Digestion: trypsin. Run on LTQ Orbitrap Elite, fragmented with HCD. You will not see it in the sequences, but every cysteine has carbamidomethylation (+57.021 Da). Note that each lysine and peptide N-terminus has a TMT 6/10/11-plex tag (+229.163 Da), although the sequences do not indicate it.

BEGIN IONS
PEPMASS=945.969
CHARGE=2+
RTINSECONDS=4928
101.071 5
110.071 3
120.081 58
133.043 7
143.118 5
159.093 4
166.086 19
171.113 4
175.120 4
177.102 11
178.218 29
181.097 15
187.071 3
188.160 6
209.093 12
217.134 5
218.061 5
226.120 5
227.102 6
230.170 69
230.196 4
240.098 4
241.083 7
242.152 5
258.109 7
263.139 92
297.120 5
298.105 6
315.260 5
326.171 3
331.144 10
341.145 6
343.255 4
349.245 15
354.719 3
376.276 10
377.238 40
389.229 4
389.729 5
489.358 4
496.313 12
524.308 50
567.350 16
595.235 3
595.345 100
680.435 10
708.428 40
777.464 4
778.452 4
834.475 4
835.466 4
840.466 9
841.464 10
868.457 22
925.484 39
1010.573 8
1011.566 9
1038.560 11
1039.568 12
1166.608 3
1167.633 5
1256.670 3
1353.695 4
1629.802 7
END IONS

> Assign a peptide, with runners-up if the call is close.
FFAICGLQEGFEPF
Reliability: 0.99

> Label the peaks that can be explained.
166.086 = y1, 263.139 = y2, 377.238 = b1, 524.308 = b2, 595.345 = b3, 708.428 = b4, 868.457 = b5, 925.484 = b6, 1038.560 = b7, 349.245 = a1, 496.313 = a2, 567.350 = a3, 680.435 = a4, 840.466 = a5, 1010.573 = a7, 143.118 = internal GL-CO, 171.113 = internal GL, 187.071 = internal EG, 209.093 = internal EP-H2O, 218.061 = internal CG, 227.102 = internal EP, 240.098 = internal QE-H2O, 242.152 = internal LQ, 258.109 = internal QE, 331.144 = internal ICG, 101.071 = Imm-Q, 120.081 = Imm-F, 133.043 = Imm-C(cam), 230.170 = cleaved tag, 1039.568 = b7 13C

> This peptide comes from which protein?
Ryanodine receptor 1 (Ryr1, E9PZQ0), residues 1214 to 1227.

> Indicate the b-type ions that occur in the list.
b1, b2, b3, b4, b5, b6 and b7.

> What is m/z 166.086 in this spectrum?
m/z 166.086: y1, the last residue (F), charge 1+.